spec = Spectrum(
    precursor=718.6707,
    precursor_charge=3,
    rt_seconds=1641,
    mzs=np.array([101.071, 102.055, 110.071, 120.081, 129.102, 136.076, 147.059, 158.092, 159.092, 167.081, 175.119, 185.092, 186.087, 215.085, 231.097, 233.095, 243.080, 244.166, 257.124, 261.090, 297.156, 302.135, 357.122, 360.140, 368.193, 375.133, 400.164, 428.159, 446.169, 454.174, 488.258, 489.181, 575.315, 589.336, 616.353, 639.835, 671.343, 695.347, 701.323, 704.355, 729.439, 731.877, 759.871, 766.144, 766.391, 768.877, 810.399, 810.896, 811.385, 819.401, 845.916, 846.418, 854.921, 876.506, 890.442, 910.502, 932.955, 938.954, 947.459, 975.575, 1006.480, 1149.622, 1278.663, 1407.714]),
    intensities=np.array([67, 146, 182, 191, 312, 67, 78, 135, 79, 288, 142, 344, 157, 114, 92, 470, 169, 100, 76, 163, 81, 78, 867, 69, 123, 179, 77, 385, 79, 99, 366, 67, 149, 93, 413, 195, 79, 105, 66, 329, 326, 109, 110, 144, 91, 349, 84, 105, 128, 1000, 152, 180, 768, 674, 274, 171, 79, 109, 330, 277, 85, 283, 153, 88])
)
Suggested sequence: EMNAATEEEC(+71.04)VFLKNQAR (prob. 90%)
PTMs: propionamide on C10
Elemental formula: C89H144N26O32S2
Precursor error: +1.0 ppm
Cleavages seen: 14 of 17
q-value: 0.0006
Protein's organism: Akkermansia muciniphila
Observed mass: 2152.990 Da
Residues the ladder does not order: E1-M2, N15-A17
Fragment matches:
| m/z | ion |
|---|---|
| 819.401 | y13^2 |
| 357.122 | b3-H2O |
| 854.921 | y14^2 |
| 876.506 | y7 |
| 233.095 | a2 |
| 616.353 | y5 |
| 428.159 | b4-H2O |
| 488.258 | y4 |
| 768.877 | y12^2 |
| 947.459 | y16^2 |
| 704.355 | y11^2 |
| 729.439 | y6 |
| 1149.622 | y9 |
| 975.575 | y8 |
| 890.442 | y15^2 |
| 639.835 | y10^2 |
| 120.081 | imm F |
| 846.418 | y14-H2O^2 iso1 |
| 375.133 | b3 |
| 243.080 | b2-H2O |
| 261.090 | b2 |
| 186.087 | int NA |
| 1278.663 | y10 |
| 845.916 | y14-H2O^2 |
| 575.315 | y9^2 |
| 102.055 | a1 |
| 175.119 | y1 |
| 158.092 | y1-NH3 |
| 759.871 | y12-H2O^2 |
| 938.954 | y16-NH3^2 |
| 810.896 | y13-NH3^2 |
| 695.347 | y11-H2O^2 |
| 231.097 | int TE |
| 1407.714 | y11 |
| 810.399 | y13-H2O^2 |
| 446.169 | b4 |
| 302.135 | int ATE |
| 257.124 | int NAA |
| 360.140 | int TEE |
| 101.071 | imm Q |
| 489.181 | int TEEE |

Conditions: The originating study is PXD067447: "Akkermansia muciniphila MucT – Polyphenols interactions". This sample is of Akkermansia muciniphila ATCC BAA-835 origin. Sample conditions: strain: MucT (ATCC BAA-835); material: cells; medium: basal medium; treatment: vehicle control; time: 21 h. Peptides were produced with trypsin as the protease. The fragmentation method was HCD, and the measurements were made on Orbitrap Exploris 480.